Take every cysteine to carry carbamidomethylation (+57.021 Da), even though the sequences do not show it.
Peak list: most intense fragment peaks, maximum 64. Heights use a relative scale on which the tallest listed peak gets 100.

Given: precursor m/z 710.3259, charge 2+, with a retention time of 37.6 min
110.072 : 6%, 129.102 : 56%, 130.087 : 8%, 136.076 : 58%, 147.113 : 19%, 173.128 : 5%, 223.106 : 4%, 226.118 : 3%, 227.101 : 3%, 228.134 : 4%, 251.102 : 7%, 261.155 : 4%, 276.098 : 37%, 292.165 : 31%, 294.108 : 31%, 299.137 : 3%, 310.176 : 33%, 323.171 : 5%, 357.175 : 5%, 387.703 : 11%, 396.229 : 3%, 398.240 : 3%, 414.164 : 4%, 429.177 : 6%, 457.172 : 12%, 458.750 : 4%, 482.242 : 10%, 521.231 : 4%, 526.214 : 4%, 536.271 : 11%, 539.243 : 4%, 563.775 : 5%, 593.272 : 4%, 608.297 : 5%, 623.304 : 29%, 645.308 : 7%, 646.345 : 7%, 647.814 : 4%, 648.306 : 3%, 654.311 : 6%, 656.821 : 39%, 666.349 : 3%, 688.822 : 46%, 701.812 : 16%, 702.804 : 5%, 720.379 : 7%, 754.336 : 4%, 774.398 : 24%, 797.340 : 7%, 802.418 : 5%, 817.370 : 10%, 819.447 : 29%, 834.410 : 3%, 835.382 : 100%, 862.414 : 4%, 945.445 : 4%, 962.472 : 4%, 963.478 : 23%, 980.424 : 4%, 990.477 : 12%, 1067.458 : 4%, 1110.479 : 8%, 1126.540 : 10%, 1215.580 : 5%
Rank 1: (+43.01)-SYYKPDSPEYK (prob. 99%)
Modified residues: carbamylation on the N-terminus
Molecular formula: C65H90N14O22
Precursor error: +1.3 ppm
Share of listed intensity explained: 63%
Species: Homo sapiens
Precursor neutral mass: 1418.637 Da
Stretches of unproven order: P5-D6, P8-E9
Fragment matches:
147.113  y1
310.176  y2
536.271  y4
623.304  y5
835.382  y7
963.478  y8
482.242  y8 2+
1126.540  y9
563.775  y9 2+
645.308  y10 2+
294.108  b2
457.172  b3
797.340  b6
1110.479  b9
129.102  y1-H2O
130.087  y1-NH3
292.165  y2-H2O
817.370  y7-H2O
276.098  b2-H2O
429.177  a3
701.812  parent-NH3 2+
227.101  internal PE
526.214  internal PDSPE
136.076  imm. Y

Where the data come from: Sample origin: Homo sapiens. Sample conditions: strain: U2OS; treatment: hydroxyurea; time: 2 h; extract: His10-SUMO-2 conjugate purification (denaturing). Cleaved with trypsin. Acquired with HCD fragmentation.